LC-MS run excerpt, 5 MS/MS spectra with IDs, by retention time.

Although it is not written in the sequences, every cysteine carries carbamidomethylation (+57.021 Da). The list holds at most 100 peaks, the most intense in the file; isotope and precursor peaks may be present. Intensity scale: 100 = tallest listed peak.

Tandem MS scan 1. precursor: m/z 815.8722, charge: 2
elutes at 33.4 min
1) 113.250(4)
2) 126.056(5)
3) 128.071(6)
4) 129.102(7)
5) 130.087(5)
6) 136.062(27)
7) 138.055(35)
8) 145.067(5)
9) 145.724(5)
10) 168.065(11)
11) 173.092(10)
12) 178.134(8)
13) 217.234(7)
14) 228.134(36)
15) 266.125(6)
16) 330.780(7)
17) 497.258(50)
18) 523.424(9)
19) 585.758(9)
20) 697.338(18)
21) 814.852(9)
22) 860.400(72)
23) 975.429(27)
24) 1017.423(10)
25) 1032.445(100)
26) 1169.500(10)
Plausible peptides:
1. LNFSHGDYAEHGQR | 0.99
Precursor error: +0.9 ppm
Observed mass: 1629.730 Da
Peaks accounted for:
  1032.445 y9
  860.400 y7
  497.258 y4
  228.134 b2
  975.429 y8
  697.338 y6
  1169.500 y10

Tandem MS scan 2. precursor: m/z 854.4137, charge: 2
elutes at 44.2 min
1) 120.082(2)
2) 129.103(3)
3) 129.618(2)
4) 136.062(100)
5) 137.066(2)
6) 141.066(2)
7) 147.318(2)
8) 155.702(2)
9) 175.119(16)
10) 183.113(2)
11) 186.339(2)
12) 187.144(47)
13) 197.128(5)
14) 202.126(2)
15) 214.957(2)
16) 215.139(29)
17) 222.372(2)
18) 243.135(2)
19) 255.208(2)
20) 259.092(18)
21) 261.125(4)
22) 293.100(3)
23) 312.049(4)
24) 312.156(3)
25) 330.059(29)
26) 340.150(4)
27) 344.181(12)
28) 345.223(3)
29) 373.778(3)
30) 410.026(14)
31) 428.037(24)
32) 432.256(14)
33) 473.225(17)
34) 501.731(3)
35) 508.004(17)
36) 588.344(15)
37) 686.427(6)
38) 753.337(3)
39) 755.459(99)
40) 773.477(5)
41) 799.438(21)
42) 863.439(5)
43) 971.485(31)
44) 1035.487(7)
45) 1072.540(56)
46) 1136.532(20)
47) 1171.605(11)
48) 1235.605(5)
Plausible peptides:
1. TLEEVTGDQM(ox)GVSGLR | 0.95
Precursor error: -1.0 ppm
Observed mass: 1706.813 Da
Peaks accounted for:
  1072.540 y11-CH4SO
  187.144 a2
  971.485 y10-CH4SO
  215.139 b2
  799.438 y8-CH4SO
  1136.532 y11
  473.225 b4
  175.119 y1
  588.344 y6
  432.256 y4
  344.181 b3
  1171.605 y12-CH4SO
  1035.487 y10
  197.128 b2-H2O
  863.439 y8
  1235.605 y12
  345.223 y3

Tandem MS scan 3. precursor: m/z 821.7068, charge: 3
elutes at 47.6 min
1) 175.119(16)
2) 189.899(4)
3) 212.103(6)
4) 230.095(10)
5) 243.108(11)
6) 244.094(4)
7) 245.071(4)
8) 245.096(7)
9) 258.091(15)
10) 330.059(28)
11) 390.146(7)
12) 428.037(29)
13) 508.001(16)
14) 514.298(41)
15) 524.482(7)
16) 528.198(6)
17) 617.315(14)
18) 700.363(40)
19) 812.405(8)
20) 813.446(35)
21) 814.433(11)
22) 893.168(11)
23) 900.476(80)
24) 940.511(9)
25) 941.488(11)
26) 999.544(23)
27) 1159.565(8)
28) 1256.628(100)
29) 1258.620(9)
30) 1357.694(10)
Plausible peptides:
1. SNQNTCINQM(ox)PCVSLGEPIER | 0.90
Precursor error: -0.1 ppm
Observed mass: 2462.099 Da
Peaks accounted for:
  1256.628 y11
  900.476 y8
  514.298 y4
  700.363 y6
  813.446 y7
  999.544 y9
  175.119 y1
  258.091 int PC
  243.108 int NQ
  230.095 int PC-CO
  1159.565 y10
  390.146 int NQM(ox)
  245.096 int M(ox)P

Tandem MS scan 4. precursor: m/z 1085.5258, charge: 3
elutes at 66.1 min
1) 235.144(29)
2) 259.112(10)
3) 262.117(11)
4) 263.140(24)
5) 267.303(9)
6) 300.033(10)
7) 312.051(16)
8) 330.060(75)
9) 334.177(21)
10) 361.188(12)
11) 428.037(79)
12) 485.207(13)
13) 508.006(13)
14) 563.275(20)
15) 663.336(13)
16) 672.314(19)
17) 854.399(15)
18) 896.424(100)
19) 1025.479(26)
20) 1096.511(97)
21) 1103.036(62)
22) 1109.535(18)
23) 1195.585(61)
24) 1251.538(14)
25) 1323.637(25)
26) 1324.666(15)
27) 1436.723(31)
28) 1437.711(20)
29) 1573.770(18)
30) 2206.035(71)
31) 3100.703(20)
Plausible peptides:
1. VYAAGEVFNVPGNSEFHLQVAEPTSYLCR | 0.90
Precursor error: +1.6 ppm
Observed mass: 3253.556 Da
Peaks accounted for:
  896.424 y7
  1096.511 y9
  1103.036 y19++
  1195.585 y10
  1436.723 y12
  235.144 a2
  1025.479 y8
  1323.637 y11
  263.140 b2
  334.177 b3
  1573.770 y13
  361.188 int VFN
  262.117 int FN

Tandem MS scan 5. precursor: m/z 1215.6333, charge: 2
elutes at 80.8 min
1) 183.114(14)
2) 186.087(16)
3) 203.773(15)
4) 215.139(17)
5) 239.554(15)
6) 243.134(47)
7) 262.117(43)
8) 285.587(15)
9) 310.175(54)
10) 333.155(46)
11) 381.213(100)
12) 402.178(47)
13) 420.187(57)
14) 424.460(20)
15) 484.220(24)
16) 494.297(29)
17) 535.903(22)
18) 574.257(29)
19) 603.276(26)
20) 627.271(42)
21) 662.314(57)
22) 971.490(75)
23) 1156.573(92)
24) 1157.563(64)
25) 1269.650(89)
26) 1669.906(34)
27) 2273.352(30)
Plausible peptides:
1. LESFNAVSSLILGQSENFIAYK | 0.90
Precursor error: +1.7 ppm
Observed mass: 2429.252 Da
Peaks accounted for:
  381.213 y3
  1156.573 y10
  1269.650 y11
  971.490 y8
  662.314 b6
  420.187 int SFNA
  310.175 y2
  243.134 b2
  333.155 int FNA
  262.117 int FN
  494.297 y4
  574.257 b5-NH3
  215.139 a2
  186.087 int NA

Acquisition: Runs appear to be phosphoproteomic analyses (HAMMOC phosphopeptide enrichment) of Klebsiella pneumoniae and a magA-related sample. Phosphopeptide enrichment by HAMMOC; proteomics LC-MS/MS processed with MaxQuant. The proteins underwent trypsin digestion.